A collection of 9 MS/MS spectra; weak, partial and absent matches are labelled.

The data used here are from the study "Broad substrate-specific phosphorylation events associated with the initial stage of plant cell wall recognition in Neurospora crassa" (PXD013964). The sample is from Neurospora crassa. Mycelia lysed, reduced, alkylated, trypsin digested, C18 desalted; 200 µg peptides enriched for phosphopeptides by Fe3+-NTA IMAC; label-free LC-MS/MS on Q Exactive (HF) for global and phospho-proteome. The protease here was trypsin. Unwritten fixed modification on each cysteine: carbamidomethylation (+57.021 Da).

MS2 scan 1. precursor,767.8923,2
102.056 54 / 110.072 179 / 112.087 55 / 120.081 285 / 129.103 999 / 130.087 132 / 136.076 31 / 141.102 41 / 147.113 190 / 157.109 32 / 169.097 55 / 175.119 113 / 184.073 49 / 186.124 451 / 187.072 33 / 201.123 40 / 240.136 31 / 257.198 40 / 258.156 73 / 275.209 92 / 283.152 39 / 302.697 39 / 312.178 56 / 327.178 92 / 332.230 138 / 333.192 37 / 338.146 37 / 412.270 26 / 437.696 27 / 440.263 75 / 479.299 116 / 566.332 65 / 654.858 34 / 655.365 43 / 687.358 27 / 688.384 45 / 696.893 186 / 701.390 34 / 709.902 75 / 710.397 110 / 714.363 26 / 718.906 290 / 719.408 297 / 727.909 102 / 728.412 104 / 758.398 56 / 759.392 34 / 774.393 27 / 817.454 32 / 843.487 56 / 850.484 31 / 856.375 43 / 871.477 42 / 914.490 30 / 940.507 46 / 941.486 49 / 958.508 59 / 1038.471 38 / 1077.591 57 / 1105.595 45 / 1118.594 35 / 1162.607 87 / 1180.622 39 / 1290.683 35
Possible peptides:
#1 RTS[Phospho]LFGNLSFGKK | 95%
Elemental formula: C66H108N19O21P | Precursor error: -0.3 ppm | Order not shown by the fragments: R1-T2, S3-F5, G6-N7
Matched peaks:
102.056 54 "?" / 110.072 179 "?" / 112.087 55 "R-NH3 immonium" / 120.081 285 "F immonium" / 129.103 999 "y1-H2O" / 130.087 132 "y1-NH3" / 136.076 31 "?" / 141.102 41 "?" / 147.113 190 "y1" / 157.109 32 "?" / 169.097 55 "?" / 175.119 113 "?" / 184.073 49 "?" / 186.124 451 "?" / 187.072 33 "?" / 201.123 40 "?" / 240.136 31 "?" / 257.198 40 "y2-H2O" / 258.156 73 "b2" / 275.209 92 "y2" / 283.152 39 "?" / 302.697 39 "?" / 312.178 56 "?" / 327.178 92 "b3-H3PO4" / 332.230 138 "y3" / 333.192 37 "internal FGK" / 338.146 37 "?" / 412.270 26 "?" / 437.696 27 "?" / 440.263 75 "b4-H3PO4" / 479.299 116 "y4" / 566.332 65 "y5" / 654.858 34 "?" / 655.365 43 "?" / 687.358 27 "?" / 688.384 45 "?" / 696.893 186 "?" / 701.390 34 "?" / 709.902 75 "?" / 710.397 110 "?" / 714.363 26 "?" / 718.906 290 "precursor-H3PO4^2" / 719.408 297 "precursor-H3PO4^2 M+1" / 727.909 102 "?" / 728.412 104 "?" / 758.398 56 "b7-H3PO4" / 759.392 34 "?" / 774.393 27 "?" / 817.454 32 "?" / 843.487 56 "?" / 850.484 31 "y8" / 856.375 43 "b7" / 871.477 42 "b8-H3PO4" / 914.490 30 "?" / 940.507 46 "?" / 941.486 49 "?" / 958.508 59 "b9-H3PO4" / 1038.471 38 "b9-H2O" / 1077.591 57 "?" / 1105.595 45 "?" / 1118.594 35 "?" / 1162.607 87 "b11-H3PO4" / 1180.622 39 "?" / 1290.683 35 "?"

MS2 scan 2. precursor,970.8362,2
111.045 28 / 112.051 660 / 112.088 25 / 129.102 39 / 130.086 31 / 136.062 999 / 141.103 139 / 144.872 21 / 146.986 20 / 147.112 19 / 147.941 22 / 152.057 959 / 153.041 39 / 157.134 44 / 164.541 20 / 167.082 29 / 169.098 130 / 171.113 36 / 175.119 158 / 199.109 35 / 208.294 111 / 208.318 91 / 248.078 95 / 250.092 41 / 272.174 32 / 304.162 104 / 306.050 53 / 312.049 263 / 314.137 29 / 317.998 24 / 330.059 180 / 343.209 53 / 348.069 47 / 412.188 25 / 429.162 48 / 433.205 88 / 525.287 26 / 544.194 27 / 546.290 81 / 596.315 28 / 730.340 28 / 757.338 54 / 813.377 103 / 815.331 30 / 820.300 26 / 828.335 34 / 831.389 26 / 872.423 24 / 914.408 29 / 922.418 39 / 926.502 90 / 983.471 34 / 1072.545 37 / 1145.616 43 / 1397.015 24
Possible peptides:
#1 APT[Phospho]DDDESTTS[Phospho]DIEER | 45%
#2 APTDDDES[Phospho]TTS[Phospho]DIEER | 20%
#3 APT[Phospho]DDDESTT[Phospho]SDIEER | 10%
#4 APTDDDEST[Phospho]TS[Phospho]DIEER | 5%
#5 other | 20%
The peaks do not settle the modification site.
Matched peaks (first sequence):
111.045 28 "?" / 112.051 660 "?" / 112.088 25 "R-NH3 immonium" / 129.102 39 "?" / 130.086 31 "?" / 136.062 999 "?" / 141.103 139 "a2" / 144.872 21 "?" / 146.986 20 "?" / 147.112 19 "?" / 147.941 22 "?" / 152.057 959 "?" / 153.041 39 "?" / 157.134 44 "?" / 164.541 20 "?" / 167.082 29 "?" / 169.098 130 "b2" / 171.113 36 "?" / 175.119 158 "y1" / 199.109 35 "?" / 208.294 111 "?" / 208.318 91 "?" / 248.078 95 "?" / 250.092 41 "?" / 272.174 32 "?" / 304.162 104 "y2" / 306.050 53 "?" / 312.049 263 "?" / 314.137 29 "?" / 317.998 24 "?" / 330.059 180 "?" / 343.209 53 "?" / 348.069 47 "?" / 412.188 25 "?" / 429.162 48 "?" / 433.205 88 "y3" / 525.287 26 "?" / 544.194 27 "?" / 546.290 81 "y4" / 596.315 28 "?" / 730.340 28 "y6-H3PO4" / 757.338 54 "?" / 813.377 103 "?" / 815.331 30 "?" / 820.300 26 "?" / 828.335 34 "?" / 831.389 26 "y7-H3PO4" / 872.423 24 "?" / 914.408 29 "?" / 922.418 39 "?" / 926.502 90 "?" / 983.471 34 "?" / 1072.545 37 "?" / 1145.616 43 "?" / 1397.015 24 "?"

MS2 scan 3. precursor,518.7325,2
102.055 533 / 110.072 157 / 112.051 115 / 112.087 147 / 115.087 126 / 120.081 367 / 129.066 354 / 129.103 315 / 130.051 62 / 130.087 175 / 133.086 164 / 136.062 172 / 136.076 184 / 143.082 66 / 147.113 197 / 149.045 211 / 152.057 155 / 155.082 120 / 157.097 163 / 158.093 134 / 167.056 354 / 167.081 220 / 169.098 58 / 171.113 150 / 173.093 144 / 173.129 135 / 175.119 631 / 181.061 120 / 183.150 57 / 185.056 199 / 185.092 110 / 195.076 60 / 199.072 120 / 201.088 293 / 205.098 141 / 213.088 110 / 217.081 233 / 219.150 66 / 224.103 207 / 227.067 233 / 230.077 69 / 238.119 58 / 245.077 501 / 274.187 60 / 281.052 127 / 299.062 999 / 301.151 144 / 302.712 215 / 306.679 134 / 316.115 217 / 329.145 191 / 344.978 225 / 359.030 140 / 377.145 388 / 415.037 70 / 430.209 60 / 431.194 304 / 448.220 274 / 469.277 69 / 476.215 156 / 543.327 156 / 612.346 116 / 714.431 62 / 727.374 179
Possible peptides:
#1 QDT[Phospho]SRPPR | 75%
#2 QDTS[Phospho]RPPR | 10%
#3 other | 15%
The peaks do not settle the modification site.
Matched peaks (first sequence):
102.055 533 "?" / 110.072 157 "?" / 112.051 115 "?" / 112.087 147 "R-NH3 immonium" / 115.087 126 "?" / 120.081 367 "?" / 129.066 354 "?" / 129.103 315 "?" / 130.051 62 "?" / 130.087 175 "?" / 133.086 164 "?" / 136.062 172 "?" / 136.076 184 "?" / 143.082 66 "?" / 147.113 197 "?" / 149.045 211 "?" / 152.057 155 "?" / 155.082 120 "?" / 157.097 163 "?" / 158.093 134 "y1-NH3" / 167.056 354 "?" / 167.081 220 "?" / 169.098 58 "?" / 171.113 150 "?" / 173.093 144 "?" / 173.129 135 "?" / 175.119 631 "y1" / 181.061 120 "?" / 183.150 57 "?" / 185.056 199 "?" / 185.092 110 "?" / 195.076 60 "?" / 199.072 120 "?" / 201.088 293 "?" / 205.098 141 "?" / 213.088 110 "?" / 217.081 233 "?" / 219.150 66 "?" / 224.103 207 "?" / 227.067 233 "b2-NH3" / 230.077 69 "?" / 238.119 58 "?" / 245.077 501 "?" / 274.187 60 "?" / 281.052 127 "?" / 299.062 999 "?" / 301.151 144 "?" / 302.712 215 "?" / 306.679 134 "y5^2" / 316.115 217 "?" / 329.145 191 "?" / 344.978 225 "?" / 359.030 140 "?" / 377.145 388 "?" / 415.037 70 "?" / 430.209 60 "?" / 431.194 304 "?" / 448.220 274 "?" / 469.277 69 "?" / 476.215 156 "?" / 543.327 156 "?" / 612.346 116 "y5" / 714.431 62 "?" / 727.374 179 "?"

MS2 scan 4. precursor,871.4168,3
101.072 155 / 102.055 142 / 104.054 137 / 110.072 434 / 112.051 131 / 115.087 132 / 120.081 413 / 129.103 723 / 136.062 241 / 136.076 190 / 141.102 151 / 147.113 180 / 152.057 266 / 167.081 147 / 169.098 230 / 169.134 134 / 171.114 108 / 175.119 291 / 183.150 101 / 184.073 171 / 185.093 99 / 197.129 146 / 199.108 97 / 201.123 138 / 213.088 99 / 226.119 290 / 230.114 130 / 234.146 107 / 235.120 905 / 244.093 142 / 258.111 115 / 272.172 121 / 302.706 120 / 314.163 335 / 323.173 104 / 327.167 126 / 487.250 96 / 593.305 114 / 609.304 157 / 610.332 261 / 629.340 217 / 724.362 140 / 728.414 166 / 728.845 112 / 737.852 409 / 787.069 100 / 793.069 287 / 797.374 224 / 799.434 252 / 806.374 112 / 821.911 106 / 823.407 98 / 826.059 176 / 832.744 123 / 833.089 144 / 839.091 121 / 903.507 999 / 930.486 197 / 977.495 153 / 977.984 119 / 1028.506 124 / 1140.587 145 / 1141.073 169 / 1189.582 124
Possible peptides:
#1 HPPQTPSGPSRPDTSS[Phospho]PPVPPSGPR | 40%
#2 HPPQTPSGPS[Phospho]RPDTSSPPVPPSGPR | 15%
#3 HPPQTPS[Phospho]GPSRPDTSSPPVPPSGPR | 10%
#4 HPPQTPSGPSRPDTS[Phospho]SPPVPPSGPR | 10%
#5 other | 25%
The peaks do not settle the modification site.
Matched peaks (first sequence):
101.072 155 "Q immonium" / 102.055 142 "?" / 104.054 137 "?" / 110.072 434 "H immonium" / 112.051 131 "?" / 115.087 132 "?" / 120.081 413 "?" / 129.103 723 "?" / 136.062 241 "?" / 136.076 190 "?" / 141.102 151 "?" / 147.113 180 "?" / 152.057 266 "?" / 167.081 147 "?" / 169.098 230 "?" / 169.134 134 "?" / 171.114 108 "?" / 175.119 291 "y1" / 183.150 101 "?" / 184.073 171 "?" / 185.093 99 "?" / 197.129 146 "?" / 199.108 97 "?" / 201.123 138 "?" / 213.088 99 "?" / 226.119 290 "?" / 230.114 130 "?" / 234.146 107 "?" / 235.120 905 "b2" / 244.093 142 "?" / 258.111 115 "?" / 272.172 121 "y2" / 302.706 120 "?" / 314.163 335 "b3-H2O" / 323.173 104 "internal PPQ" / 327.167 126 "internal PQT" / 487.250 96 "?" / 593.305 114 "y6-NH3" / 609.304 157 "?" / 610.332 261 "y6" / 629.340 217 "?" / 724.362 140 "?" / 728.414 166 "?" / 728.845 112 "?" / 737.852 409 "?" / 787.069 100 "?" / 793.069 287 "?" / 797.374 224 "?" / 799.434 252 "?" / 806.374 112 "b16-H3PO4^2" / 821.911 106 "?" / 823.407 98 "?" / 826.059 176 "?" / 832.744 123 "?" / 833.089 144 "?" / 839.091 121 "?" / 903.507 999 "y9" / 930.486 197 "?" / 977.495 153 "y20-H3PO4^2" / 977.984 119 "?" / 1028.506 124 "?" / 1140.587 145 "y23-H3PO4^2" / 1141.073 169 "?" / 1189.582 124 "?"

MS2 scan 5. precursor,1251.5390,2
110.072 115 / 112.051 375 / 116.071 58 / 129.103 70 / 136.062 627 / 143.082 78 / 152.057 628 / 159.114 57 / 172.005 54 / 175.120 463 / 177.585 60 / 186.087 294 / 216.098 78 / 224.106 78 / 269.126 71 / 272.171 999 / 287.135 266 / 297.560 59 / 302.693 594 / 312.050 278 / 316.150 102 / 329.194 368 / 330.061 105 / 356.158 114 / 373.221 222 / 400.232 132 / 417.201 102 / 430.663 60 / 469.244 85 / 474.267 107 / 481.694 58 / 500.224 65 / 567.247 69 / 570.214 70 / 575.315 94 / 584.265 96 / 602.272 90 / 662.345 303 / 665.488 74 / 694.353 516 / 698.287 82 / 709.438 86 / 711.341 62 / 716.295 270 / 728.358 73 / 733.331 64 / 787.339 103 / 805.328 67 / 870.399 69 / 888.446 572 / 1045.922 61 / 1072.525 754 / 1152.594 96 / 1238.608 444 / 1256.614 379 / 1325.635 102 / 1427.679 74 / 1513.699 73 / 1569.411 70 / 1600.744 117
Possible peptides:
#1 ANTSLDMASSTS[Phospho]PSPSPESTTTPR | 80%
#2 ANTSLDMASSTSPS[Phospho]PSPESTTTPR | 10%
The peaks do not settle the modification site.
Matched peaks (first sequence):
110.072 115 "?" / 112.051 375 "?" / 116.071 58 "?" / 129.103 70 "?" / 136.062 627 "?" / 143.082 78 "?" / 152.057 628 "?" / 159.114 57 "?" / 172.005 54 "?" / 175.120 463 "y1" / 177.585 60 "?" / 186.087 294 "b2" / 216.098 78 "internal NT" / 224.106 78 "?" / 269.126 71 "b3-H2O" / 272.171 999 "y2" / 287.135 266 "b3" / 297.560 59 "?" / 302.693 594 "?" / 312.050 278 "?" / 316.150 102 "internal SLD" / 329.194 368 "?" / 330.061 105 "?" / 356.158 114 "b4-H2O" / 373.221 222 "y3" / 400.232 132 "?" / 417.201 102 "internal TSLD" / 430.663 60 "?" / 469.244 85 "b5-H2O" / 474.267 107 "y4" / 481.694 58 "?" / 500.224 65 "?" / 567.247 69 "?" / 570.214 70 "?" / 575.315 94 "y5" / 584.265 96 "b6-H2O" / 602.272 90 "b6" / 662.345 303 "y6" / 665.488 74 "?" / 694.353 516 "?" / 698.287 82 "?" / 709.438 86 "?" / 711.341 62 "?" / 716.295 270 "b7-NH3" / 728.358 73 "?" / 733.331 64 "b7" / 787.339 103 "b8-NH3" / 805.328 67 "?" / 870.399 69 "?" / 888.446 572 "y8" / 1045.922 61 "?" / 1072.525 754 "y10" / 1152.594 96 "?" / 1238.608 444 "y12-H2O" / 1256.614 379 "y12" / 1325.635 102 "y13-H3PO4" / 1427.679 74 "?" / 1513.699 73 "y15-H3PO4" / 1569.411 70 "?" / 1600.744 117 "y16-H3PO4"

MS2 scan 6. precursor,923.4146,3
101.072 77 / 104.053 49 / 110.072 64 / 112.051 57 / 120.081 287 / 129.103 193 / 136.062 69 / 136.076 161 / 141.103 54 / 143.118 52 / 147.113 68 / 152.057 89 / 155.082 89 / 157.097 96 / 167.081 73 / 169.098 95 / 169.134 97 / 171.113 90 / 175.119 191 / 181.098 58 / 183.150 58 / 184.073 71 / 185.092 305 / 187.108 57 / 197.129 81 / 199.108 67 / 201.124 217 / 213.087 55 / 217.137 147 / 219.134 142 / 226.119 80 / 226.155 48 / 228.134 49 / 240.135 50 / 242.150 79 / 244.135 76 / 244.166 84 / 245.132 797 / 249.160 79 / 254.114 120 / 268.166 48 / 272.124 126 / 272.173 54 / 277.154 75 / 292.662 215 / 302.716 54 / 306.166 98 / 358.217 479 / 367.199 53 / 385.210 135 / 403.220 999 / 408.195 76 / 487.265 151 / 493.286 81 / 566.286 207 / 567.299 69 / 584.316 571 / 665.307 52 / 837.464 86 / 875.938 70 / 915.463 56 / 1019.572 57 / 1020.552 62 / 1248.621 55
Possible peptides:
#1 LGAVSGGSGWAFGSGMPMGGS[Phospho]PGVPPGSAR | 55%
#2 other | 45%
Matched peaks:
101.072 77 "?" / 104.053 49 "M immonium" / 110.072 64 "?" / 112.051 57 "?" / 120.081 287 "F immonium" / 129.103 193 "?" / 136.062 69 "?" / 136.076 161 "?" / 141.103 54 "?" / 143.118 52 "a2" / 147.113 68 "?" / 152.057 89 "?" / 155.082 89 "?" / 157.097 96 "?" / 167.081 73 "?" / 169.098 95 "?" / 169.134 97 "?" / 171.113 90 "b2" / 175.119 191 "y1" / 181.098 58 "?" / 183.150 58 "?" / 184.073 71 "?" / 185.092 305 "?" / 187.108 57 "?" / 197.129 81 "?" / 199.108 67 "?" / 201.124 217 "?" / 213.087 55 "?" / 217.137 147 "?" / 219.134 142 "?" / 226.119 80 "?" / 226.155 48 "?" / 228.134 49 "internal GAV" / 240.135 50 "?" / 242.150 79 "b3" / 244.135 76 "y5^2" / 244.166 84 "?" / 245.132 797 "?" / 249.160 79 "?" / 254.114 120 "?" / 268.166 48 "?" / 272.124 126 "?" / 272.173 54 "?" / 277.154 75 "?" / 292.662 215 "y6^2" / 302.716 54 "?" / 306.166 98 "?" / 358.217 479 "?" / 367.199 53 "?" / 385.210 135 "?" / 403.220 999 "?" / 408.195 76 "?" / 487.265 151 "y5" / 493.286 81 "?" / 566.286 207 "?" / 567.299 69 "?" / 584.316 571 "y6" / 665.307 52 "?" / 837.464 86 "y9" / 875.938 70 "?" / 915.463 56 "?" / 1019.572 57 "?" / 1020.552 62 "?" / 1248.621 55 "y14-H3PO4"

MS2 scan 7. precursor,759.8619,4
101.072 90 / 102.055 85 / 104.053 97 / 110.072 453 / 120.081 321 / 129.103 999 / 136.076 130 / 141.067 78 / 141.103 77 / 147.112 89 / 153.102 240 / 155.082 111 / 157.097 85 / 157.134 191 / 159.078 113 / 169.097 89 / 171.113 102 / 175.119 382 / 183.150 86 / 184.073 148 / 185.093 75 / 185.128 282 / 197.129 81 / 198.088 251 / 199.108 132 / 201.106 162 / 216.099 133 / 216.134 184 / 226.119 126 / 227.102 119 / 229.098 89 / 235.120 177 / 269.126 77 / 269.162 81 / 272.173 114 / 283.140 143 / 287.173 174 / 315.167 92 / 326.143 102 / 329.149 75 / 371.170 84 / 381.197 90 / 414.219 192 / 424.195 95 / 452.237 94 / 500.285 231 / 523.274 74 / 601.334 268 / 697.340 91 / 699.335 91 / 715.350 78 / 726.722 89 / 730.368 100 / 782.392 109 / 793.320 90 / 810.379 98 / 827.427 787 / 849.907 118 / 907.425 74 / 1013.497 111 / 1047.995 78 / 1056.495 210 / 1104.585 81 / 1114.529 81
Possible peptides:
#1 GVS[Phospho]PRPIEGTGASKPSGHNNGEPETPVER | 90%
Elemental formula: C123H199N40O48P | Precursor error: +2.9 ppm | Order not shown by the fragments: G1-V2, S3-K14, P15-N20, G21-E22, P26-E28
Matched peaks:
101.072 90 "?" / 102.055 85 "E immonium" / 104.053 97 "?" / 110.072 453 "H immonium" / 120.081 321 "?" / 129.103 999 "a2" / 136.076 130 "?" / 141.067 78 "internal GT-H2O" / 141.103 77 "?" / 147.112 89 "?" / 153.102 240 "?" / 155.082 111 "?" / 157.097 85 "b2" / 157.134 191 "?" / 159.078 113 "internal GT" / 169.097 89 "?" / 171.113 102 "internal TP-CO" / 175.119 382 "y1" / 183.150 86 "?" / 184.073 148 "?" / 185.093 75 "internal PS" / 185.128 282 "?" / 197.129 81 "internal PV" / 198.088 251 "internal GTG-H2O" / 199.108 132 "internal TP" / 201.106 162 "?" / 216.099 133 "internal GTG" / 216.134 184 "internal SK" / 226.119 126 "b3-H3PO4" / 227.102 119 "internal EP" / 229.098 89 "?" / 235.120 177 "?" / 269.126 77 "?" / 269.162 81 "internal ASK-H2O" / 272.173 114 "?" / 283.140 143 "?" / 287.173 174 "internal ASK" / 315.167 92 "?" / 326.143 102 "?" / 329.149 75 "?" / 371.170 84 "?" / 381.197 90 "?" / 414.219 192 "y7^2" / 424.195 95 "?" / 452.237 94 "?" / 500.285 231 "y4" / 523.274 74 "?" / 601.334 268 "y5" / 697.340 91 "?" / 699.335 91 "?" / 715.350 78 "?" / 726.722 89 "?" / 730.368 100 "y6" / 782.392 109 "?" / 793.320 90 "?" / 810.379 98 "y15^2" / 827.427 787 "y7" / 849.907 118 "?" / 907.425 74 "?" / 1013.497 111 "y9" / 1047.995 78 "?" / 1056.495 210 "b10-H2O" / 1104.585 81 "b12-H3PO4" / 1114.529 81 "?"

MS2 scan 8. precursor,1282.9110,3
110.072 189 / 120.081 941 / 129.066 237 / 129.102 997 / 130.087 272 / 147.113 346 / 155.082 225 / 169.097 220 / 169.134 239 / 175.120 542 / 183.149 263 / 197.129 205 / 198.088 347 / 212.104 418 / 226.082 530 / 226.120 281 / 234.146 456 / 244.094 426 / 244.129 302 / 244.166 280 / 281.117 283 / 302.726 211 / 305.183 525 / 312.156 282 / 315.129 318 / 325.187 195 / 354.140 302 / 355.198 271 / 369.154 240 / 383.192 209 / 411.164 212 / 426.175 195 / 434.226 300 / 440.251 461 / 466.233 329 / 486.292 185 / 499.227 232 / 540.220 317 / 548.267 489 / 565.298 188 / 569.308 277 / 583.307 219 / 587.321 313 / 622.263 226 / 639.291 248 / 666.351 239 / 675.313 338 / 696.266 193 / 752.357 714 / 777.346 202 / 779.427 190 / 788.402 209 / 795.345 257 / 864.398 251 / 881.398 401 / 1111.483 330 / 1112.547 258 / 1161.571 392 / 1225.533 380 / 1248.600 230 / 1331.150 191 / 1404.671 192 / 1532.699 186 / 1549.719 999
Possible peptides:
#1 SSS[Phospho]AGGGGGNVQFGGPLGGSPVDKFPNLNTEEGFNEASK | 35%
#2 SS[Phospho]SAGGGGGNVQFGGPLGGSPVDKFPNLNTEEGFNEASK | 30%
#3 S[Phospho]SSAGGGGGNVQFGGPLGGSPVDKFPNLNTEEGFNEASK | 15%
#4 SSSAGGGGGNVQFGGPLGGS[Phospho]PVDKFPNLNTEEGFNEASK | 10%
The peaks do not settle the modification site.
Matched peaks (first sequence):
110.072 189 "?" / 120.081 941 "F immonium" / 129.066 237 "?" / 129.102 997 "y1-H2O" / 130.087 272 "y1-NH3" / 147.113 346 "y1" / 155.082 225 "?" / 169.097 220 "?" / 169.134 239 "?" / 175.120 542 "?" / 183.149 263 "?" / 197.129 205 "?" / 198.088 347 "?" / 212.104 418 "internal GGP" / 226.082 530 "?" / 226.120 281 "?" / 234.146 456 "y2" / 244.094 426 "b3-H3PO4" / 244.129 302 "?" / 244.166 280 "?" / 281.117 283 "?" / 302.726 211 "?" / 305.183 525 "y3" / 312.156 282 "internal PVD" / 315.129 318 "b4-H3PO4" / 325.187 195 "internal PNL" / 354.140 302 "?" / 355.198 271 "?" / 369.154 240 "?" / 383.192 209 "?" / 411.164 212 "?" / 426.175 195 "?" / 434.226 300 "y4" / 440.251 461 "internal PVDK" / 466.233 329 "?" / 486.292 185 "?" / 499.227 232 "?" / 540.220 317 "?" / 548.267 489 "y5" / 565.298 188 "?" / 569.308 277 "?" / 583.307 219 "?" / 587.321 313 "internal PVDKF" / 622.263 226 "?" / 639.291 248 "?" / 666.351 239 "?" / 675.313 338 "?" / 696.266 193 "?" / 752.357 714 "y7" / 777.346 202 "?" / 779.427 190 "?" / 788.402 209 "?" / 795.345 257 "?" / 864.398 251 "?" / 881.398 401 "y8" / 1111.483 330 "y10" / 1112.547 258 "?" / 1161.571 392 "?" / 1225.533 380 "y11" / 1248.600 230 "?" / 1331.150 191 "y26^2" / 1404.671 192 "y27^2" / 1532.699 186 "y14-NH3" / 1549.719 999 "y14"

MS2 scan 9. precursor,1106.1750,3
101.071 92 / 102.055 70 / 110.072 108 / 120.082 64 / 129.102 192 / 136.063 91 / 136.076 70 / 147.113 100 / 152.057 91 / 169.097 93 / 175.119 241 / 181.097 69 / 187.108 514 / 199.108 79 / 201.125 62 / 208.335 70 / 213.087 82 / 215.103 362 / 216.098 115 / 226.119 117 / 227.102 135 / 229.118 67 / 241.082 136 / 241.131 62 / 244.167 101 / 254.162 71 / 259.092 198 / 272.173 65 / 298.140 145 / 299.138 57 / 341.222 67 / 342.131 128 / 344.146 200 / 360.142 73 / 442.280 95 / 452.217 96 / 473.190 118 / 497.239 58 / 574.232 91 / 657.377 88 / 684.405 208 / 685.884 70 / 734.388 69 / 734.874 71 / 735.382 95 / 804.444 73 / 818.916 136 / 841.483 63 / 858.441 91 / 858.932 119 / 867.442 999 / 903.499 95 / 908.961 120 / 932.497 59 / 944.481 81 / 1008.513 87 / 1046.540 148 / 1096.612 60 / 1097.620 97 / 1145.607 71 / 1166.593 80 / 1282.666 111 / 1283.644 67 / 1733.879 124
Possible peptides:
#1 DVEETSQVNSLEAT[Phospho]PPQEHVNQFSQGPLR | 95%
Elemental formula: C137H215N40O54P | Precursor error: -0.4 ppm | Order not shown by the fragments: D1-V2, S6-T14, P16-E18, S24-Q25, G26-L28
Matched peaks:
101.071 92 "Q immonium" / 102.055 70 "E immonium" / 110.072 108 "H immonium" / 120.082 64 "F immonium" / 129.102 192 "?" / 136.063 91 "?" / 136.076 70 "?" / 147.113 100 "?" / 152.057 91 "?" / 169.097 93 "?" / 175.119 241 "y1" / 181.097 69 "?" / 187.108 514 "a2" / 199.108 79 "?" / 201.125 62 "internal SL" / 208.335 70 "?" / 213.087 82 "?" / 215.103 362 "b2" / 216.098 115 "internal SQ" / 226.119 117 "internal PQ" / 227.102 135 "?" / 229.118 67 "internal VE" / 241.082 136 "internal EE-H2O" / 241.131 62 "?" / 244.167 101 "?" / 254.162 71 "?" / 259.092 198 "internal EE" / 272.173 65 "?" / 298.140 145 "?" / 299.138 57 "?" / 341.222 67 "?" / 342.131 128 "internal EET-H2O" / 344.146 200 "b3" / 360.142 73 "internal EET" / 442.280 95 "y4" / 452.217 96 "internal PPQE" / 473.190 118 "b4" / 497.239 58 "?" / 574.232 91 "b5" / 657.377 88 "y6" / 684.405 208 "?" / 685.884 70 "?" / 734.388 69 "?" / 734.874 71 "?" / 735.382 95 "?" / 804.444 73 "y7" / 818.916 136 "y14^2" / 841.483 63 "?" / 858.441 91 "y15-H2O^2" / 858.932 119 "y15-NH3^2" / 867.442 999 "y15^2" / 903.499 95 "?" / 908.961 120 "y16-H3PO4^2" / 932.497 59 "y8" / 944.481 81 "y17-H3PO4^2" / 1008.513 87 "?" / 1046.540 148 "y9" / 1096.612 60 "?" / 1097.620 97 "?" / 1145.607 71 "y10" / 1166.593 80 "?" / 1282.666 111 "y11" / 1283.644 67 "?" / 1733.879 124 "y15"